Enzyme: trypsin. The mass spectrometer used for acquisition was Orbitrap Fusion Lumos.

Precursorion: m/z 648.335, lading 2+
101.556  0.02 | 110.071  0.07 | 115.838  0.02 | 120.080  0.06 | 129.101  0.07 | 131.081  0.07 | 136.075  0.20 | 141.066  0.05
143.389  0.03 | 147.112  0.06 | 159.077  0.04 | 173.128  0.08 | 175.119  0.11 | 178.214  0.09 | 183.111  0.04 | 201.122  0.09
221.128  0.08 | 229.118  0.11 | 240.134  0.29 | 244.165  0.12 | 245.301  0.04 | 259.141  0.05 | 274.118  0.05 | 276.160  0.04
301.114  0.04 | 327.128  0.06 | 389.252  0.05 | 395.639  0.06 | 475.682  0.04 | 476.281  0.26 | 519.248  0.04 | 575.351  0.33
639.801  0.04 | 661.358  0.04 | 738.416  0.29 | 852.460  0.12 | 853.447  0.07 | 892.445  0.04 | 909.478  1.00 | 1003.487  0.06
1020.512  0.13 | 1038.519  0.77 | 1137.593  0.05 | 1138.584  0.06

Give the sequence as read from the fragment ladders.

The uncharged mass of the precursor at m/z 648.335 (2+) is 1294.655 Da.

The y ladder begins at 19.018 (water plus a proton) and is read from the C-terminus:
y1 175.119: +156.101 = R
y3 389.252: +214.133 = possibly L/I + T
y4 476.281: +87.029 = S
y5 575.351: +99.070 = V
y6 738.416: +163.065 = Y
y7 852.460: +114.044 = N
y8 909.478: +57.018 = G
y9 1038.519: +129.041 = E
y10 1137.593: +99.074 = V
What remains between the final y ion and the whole peptide (MH+)? 158.07 = possibly A + S, or G + T

b series, reading in from the N-terminus, initial value a proton (1.007):
b2 159.077: +158.070 = possibly A + S, or G + T
b? 1020.512: +861.435 = a gap of unknown composition
MH+ minus water minus the last b ion: 257.14 = possibly E + K, or R + T

The complement of y 389.252 lies 113.09 from b 1020.512: L/I
The complement of y 175.119 lies 101.04 from b 1020.512: T

The steps fix [gap 158.070]VEGNYVSLTR, where a mass stands for residues that they leave open. L stands for leucine or isoleucine, which have the same mass.

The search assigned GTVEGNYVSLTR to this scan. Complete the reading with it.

158.070 Da is GT, whose residues add up to 158.069.
Calculated mass 1294.652 Da; observed 1294.655 Da.

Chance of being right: 0.99
Marked peaks: 909.48: y8, 1038.52: y9, 575.35: y5, 240.13: b3-18, 738.42: y6, 476.28: y4, 136.08: imm. Y, 1020.51: b10, 852.46: y7, 175.12: y1, 229.12: internal VE, 201.12: internal TV, 173.13: internal TV-28, 131.08: a2, 1003.49: b10-17, 141.07: b2-18, 1137.59: y10, 389.25: y3, 259.14: y2-17, 159.08: b2, 301.11: internal EGN, 892.45: y8-17, 183.11: internal TV-18